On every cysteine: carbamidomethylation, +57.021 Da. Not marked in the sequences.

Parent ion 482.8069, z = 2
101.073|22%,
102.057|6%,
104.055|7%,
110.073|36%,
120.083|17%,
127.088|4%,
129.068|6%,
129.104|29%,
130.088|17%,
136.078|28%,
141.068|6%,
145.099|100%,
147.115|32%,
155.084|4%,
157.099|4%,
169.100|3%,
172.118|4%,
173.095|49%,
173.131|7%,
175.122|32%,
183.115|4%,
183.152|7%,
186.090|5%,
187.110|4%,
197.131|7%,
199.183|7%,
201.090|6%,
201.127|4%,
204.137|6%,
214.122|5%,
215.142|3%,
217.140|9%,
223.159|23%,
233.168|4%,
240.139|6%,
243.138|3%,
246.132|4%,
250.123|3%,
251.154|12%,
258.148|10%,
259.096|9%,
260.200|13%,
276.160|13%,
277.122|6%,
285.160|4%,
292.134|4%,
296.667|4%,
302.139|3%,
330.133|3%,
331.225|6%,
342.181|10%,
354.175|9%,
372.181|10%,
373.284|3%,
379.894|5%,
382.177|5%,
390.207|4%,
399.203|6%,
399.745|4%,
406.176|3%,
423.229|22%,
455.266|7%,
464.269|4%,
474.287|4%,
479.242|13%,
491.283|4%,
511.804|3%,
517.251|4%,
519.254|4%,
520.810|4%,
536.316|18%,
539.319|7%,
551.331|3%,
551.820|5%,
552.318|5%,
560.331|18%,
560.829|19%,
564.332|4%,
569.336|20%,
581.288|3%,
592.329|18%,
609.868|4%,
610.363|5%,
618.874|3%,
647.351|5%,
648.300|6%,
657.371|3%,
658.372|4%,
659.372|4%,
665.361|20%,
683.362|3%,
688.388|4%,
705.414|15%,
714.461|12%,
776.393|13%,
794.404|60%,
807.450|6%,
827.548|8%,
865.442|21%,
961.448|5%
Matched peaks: [(147.115, "y1 +K"), (260.200, "y2 +L"), (373.284, "y3 +L"), (714.461, "y6 +NNL"), (827.548, "y7 +I"), (251.154, "b2 +HI"), (479.242, "b4 +NN"), (592.329, "b5 +L"), (296.667, "b5++"), (705.414, "b6 +L"), (129.104, "y1-H2O"), (130.088, "y1-NH3"), (688.388, "b6-NH3"), (223.159, "a2"), (564.332, "a5"), (342.181, "internal INN"), (455.266, "internal INNL"), (110.073, "imm H")]
Suggested sequence: HINNLLLK (prob. 0.99)
PTMs: none | Monoisotopic mass: 963.5866 Da | Mass error: +13.1 ppm | Matched intensity: 25% | Bonds covered: 6 of 7 | Protein match: DUF1456 domain-containing protein (BTBSAS_50117, A0A1D2LB35) | Location: 97-104 | Organism: Brochothrix thermosphacta | Observed mass: 963.599 Da | Residues the ladder does not order: none
Probable second peptide in the scan: TAEELFEK, 2+, precursor 483.75. Ions: b2 173.095, y2 276.160, b3 302.139, y3 423.229, y4 536.316, y5 665.361, y6 794.404, y7 865.442

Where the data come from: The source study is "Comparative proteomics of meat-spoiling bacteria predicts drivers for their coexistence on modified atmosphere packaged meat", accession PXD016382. Experimental condition: material: bacterial cells; medium: meat simulation medium; time: exponential growth phase. Cleaved with trypsin. MS instrument: Q Exactive HF-X | fragmentation: HCD.